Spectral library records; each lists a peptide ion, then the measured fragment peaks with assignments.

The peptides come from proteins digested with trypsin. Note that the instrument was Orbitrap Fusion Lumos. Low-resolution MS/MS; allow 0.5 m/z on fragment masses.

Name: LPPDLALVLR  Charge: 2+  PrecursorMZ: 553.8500
183.2   89 [a2]
211.2   64 [b2]
213.2   11
339.3   19
343.3   11
387.4   10
423.2   12
428.9   14
440.2   12
449.0   99 [y8++]
454.3   80
497.5   970 [y9++]
500.4   15 [y4]
508.4   15
525.3   30
535.4   12
536.3   27 [b5]
543.1   14
571.4   39 [y5]
599.6   22
607.4   11
618.5   15
655.8   19
683.0   16
684.5   72 [y6]
720.2   12
731.2   10
740.2   10
748.7   29
753.7   520
799.6   53 [y7]
896.6   999 [y8]
993.6   40 [y9]
Match confidence: 99%

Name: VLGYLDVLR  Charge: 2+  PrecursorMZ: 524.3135
185.3   133 [a2]
213.3   60 [b2]
270.3   26
334.3   11
387.4   36 [y3]
405.4   17 [a4]
474.9   17
502.4   63 [y4]
615.5   130 [y5]
778.6   75 [y6]
818.5   12 [y7-NH3]
835.5   999 [y7]
948.6   157 [y8]
Match confidence: 99%